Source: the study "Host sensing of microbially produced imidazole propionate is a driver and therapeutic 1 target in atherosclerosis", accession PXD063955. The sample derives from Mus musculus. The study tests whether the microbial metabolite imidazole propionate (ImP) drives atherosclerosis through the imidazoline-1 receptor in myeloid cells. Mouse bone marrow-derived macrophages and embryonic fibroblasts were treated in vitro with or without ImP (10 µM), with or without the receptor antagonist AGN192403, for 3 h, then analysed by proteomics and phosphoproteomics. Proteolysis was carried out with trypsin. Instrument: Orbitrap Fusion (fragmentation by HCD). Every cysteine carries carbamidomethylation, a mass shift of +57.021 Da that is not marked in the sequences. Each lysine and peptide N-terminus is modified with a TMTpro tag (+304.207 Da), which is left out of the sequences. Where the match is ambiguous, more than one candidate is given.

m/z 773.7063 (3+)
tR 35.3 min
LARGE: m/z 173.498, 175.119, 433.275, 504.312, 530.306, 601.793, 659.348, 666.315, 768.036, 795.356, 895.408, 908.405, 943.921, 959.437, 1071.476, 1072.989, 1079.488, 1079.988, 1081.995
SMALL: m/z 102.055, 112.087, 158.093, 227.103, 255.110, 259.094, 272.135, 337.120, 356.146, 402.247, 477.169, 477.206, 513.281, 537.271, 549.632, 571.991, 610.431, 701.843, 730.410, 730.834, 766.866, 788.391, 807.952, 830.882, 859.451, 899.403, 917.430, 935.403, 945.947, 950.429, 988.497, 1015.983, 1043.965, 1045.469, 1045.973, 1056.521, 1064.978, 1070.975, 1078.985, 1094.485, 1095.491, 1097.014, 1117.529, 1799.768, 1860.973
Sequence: QAPEEEEEREEEQLNR
Confidence: 0.99
Formula: C88[13C]7H152N26[15N]2O39
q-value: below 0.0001
Protein: pre-rRNA 2'-O-ribose RNA methyltransferase FTSJ3 (Ftsj3, Q9DBE9)
Organism: Mus musculus
Observed mass: 2318.097 Da
Assigned peaks:
y(1)	175.119
y(3)	402.247
y(4)	530.306
y(5)	659.348
y(6)	788.391
y(7)	917.430
y(8)++	537.271
y(9)++	601.793
y(10)++	666.315
y(11)++	730.834
y(12)++	795.356
y(14)++	908.405
y(15)++	943.921
b(1)	433.275
b(2)	504.312
b(4)	730.410
b(5)	859.451
b(6)	988.497
b(7)	1117.529
b(9)++	701.843
b(11)++	830.882
b(12)++	895.408
b(13)++	959.437
b(14)++	1015.983
y(1)-NH3	158.093
y(2)-NH3	272.135
y(4)-NH3	513.281
y(14)-H2O++	899.403
y(15)-NH3++	935.403
b(13)-H2O++	950.429
precursor-NH3+++	768.036
internal-PE	227.103
internal-EE	259.094
internal-PEE	356.146
Imm-E	102.055
Imm-R-NH3	112.087